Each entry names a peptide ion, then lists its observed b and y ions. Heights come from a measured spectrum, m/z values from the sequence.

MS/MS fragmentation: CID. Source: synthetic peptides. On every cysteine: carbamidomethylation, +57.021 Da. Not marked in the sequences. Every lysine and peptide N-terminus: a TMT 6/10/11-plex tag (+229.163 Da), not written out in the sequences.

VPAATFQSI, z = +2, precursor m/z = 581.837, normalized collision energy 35
219.134 (rel. int. 2728) [y2]
329.239 (rel. int. 10000) [b1]
347.193 (rel. int. 2272) [y3]
494.261 (rel. int. 2728) [y4]
497.328 (rel. int. 1819) [b3]
595.309 (rel. int. 1819) [y5]
666.346 (rel. int. 909) [y6]
669.413 (rel. int. 6820) [b5]
816.482 (rel. int. 4545) [b6]
834.436 (rel. int. 9090) [y8]
944.540 (rel. int. 7275) [b7]

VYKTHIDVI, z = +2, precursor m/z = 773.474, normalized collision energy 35
329.239 (rel. int. 200) [b1]
544.337 (rel. int. 1500) [b5 2+]
600.879 (rel. int. 1100) [b6 2+]
609.358 (rel. int. 200) [y8 2+]
658.392 (rel. int. 10000) [b7 2+]
697.388 (rel. int. 100) [y6]
707.927 (rel. int. 2400) [b8 2+]
849.560 (rel. int. 200) [b3]
950.608 (rel. int. 200) [b4]
1054.646 (rel. int. 100) [y7]
1217.709 (rel. int. 300) [y8]

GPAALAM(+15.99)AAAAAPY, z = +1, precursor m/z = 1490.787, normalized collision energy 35
455.282 (rel. int. 200) [b3]
526.319 (rel. int. 700) [b4]
639.403 (rel. int. 1300) [b5]
710.440 (rel. int. 1700) [b6]
857.475 (rel. int. 700) [b7]
928.512 (rel. int. 1200) [b8]
999.549 (rel. int. 2300) [b9]
1070.587 (rel. int. 3501) [b10]
1141.624 (rel. int. 6802) [b11]
1212.661 (rel. int. 10000) [b12]
1309.714 (rel. int. 100) [b13]

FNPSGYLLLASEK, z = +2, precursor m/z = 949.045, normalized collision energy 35
376.276 (rel. int. 3701) [y1]
377.239 (rel. int. 2900) [b1]
445.281 (rel. int. 100) [y6 2+]
491.282 (rel. int. 6401) [b2]
501.823 (rel. int. 100) [y7 2+]
505.318 (rel. int. 1500) [y2]
588.334 (rel. int. 600) [b3]
592.350 (rel. int. 5400) [y3]
655.382 (rel. int. 200) [y10 2+]
663.387 (rel. int. 6099) [y4]
675.366 (rel. int. 1100) [b4]
703.908 (rel. int. 200) [y11 2+]
732.388 (rel. int. 1600) [b5]
776.472 (rel. int. 5200) [y5]
889.556 (rel. int. 4299) [y6]
895.451 (rel. int. 3999) [b6]
1002.640 (rel. int. 3101) [y7]
1008.535 (rel. int. 3999) [b7]
1121.619 (rel. int. 5200) [b8]
1165.703 (rel. int. 1200) [y8]
1222.724 (rel. int. 2500) [y9]
1234.703 (rel. int. 5098) [b9]
1305.740 (rel. int. 3899) [b10]
1309.756 (rel. int. 1200) [y10]
1392.772 (rel. int. 1000) [b11]
1406.809 (rel. int. 10000) [y11]
1520.852 (rel. int. 4299) [y12]
1521.815 (rel. int. 3999) [b12]